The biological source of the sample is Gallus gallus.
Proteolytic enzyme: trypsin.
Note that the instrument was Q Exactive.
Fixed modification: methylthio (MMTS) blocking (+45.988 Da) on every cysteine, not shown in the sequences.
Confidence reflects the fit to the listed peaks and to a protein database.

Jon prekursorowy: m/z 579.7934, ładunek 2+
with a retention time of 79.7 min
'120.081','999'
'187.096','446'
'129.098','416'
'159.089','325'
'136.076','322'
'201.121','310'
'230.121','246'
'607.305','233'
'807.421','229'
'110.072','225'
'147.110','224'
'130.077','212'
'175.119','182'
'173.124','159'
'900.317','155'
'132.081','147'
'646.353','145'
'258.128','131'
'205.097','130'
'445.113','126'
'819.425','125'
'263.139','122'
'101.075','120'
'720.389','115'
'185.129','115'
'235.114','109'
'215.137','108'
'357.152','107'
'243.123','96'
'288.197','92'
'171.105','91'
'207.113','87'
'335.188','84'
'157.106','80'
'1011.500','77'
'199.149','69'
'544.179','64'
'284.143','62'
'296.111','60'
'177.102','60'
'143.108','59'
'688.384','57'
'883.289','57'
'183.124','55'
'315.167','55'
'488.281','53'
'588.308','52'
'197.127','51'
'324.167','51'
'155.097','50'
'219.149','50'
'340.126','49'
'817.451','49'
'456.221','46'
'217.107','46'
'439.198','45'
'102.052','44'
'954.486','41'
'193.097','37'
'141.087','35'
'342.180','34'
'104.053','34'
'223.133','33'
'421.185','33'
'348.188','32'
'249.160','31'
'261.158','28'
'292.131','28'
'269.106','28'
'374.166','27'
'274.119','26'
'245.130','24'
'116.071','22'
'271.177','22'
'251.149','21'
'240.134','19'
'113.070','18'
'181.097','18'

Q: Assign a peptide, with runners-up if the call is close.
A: FGFSIGSQTSK
P(correct): 99%
Other possibilities: none close

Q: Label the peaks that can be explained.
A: 120.081 immonium F, 177.102 a2, 205.097 b2, 274.119 int(GFS-H2O), 292.131 int(GFS), 324.167 a3, 374.166 int(GSQT), 421.185 b4-H2O, 439.198 b4, 607.305 y6, 720.389 y7, 807.421 y8, 954.486 y9

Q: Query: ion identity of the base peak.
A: The ion immonium F accounts for m/z 120.081: the immonium ion of phenylalanine.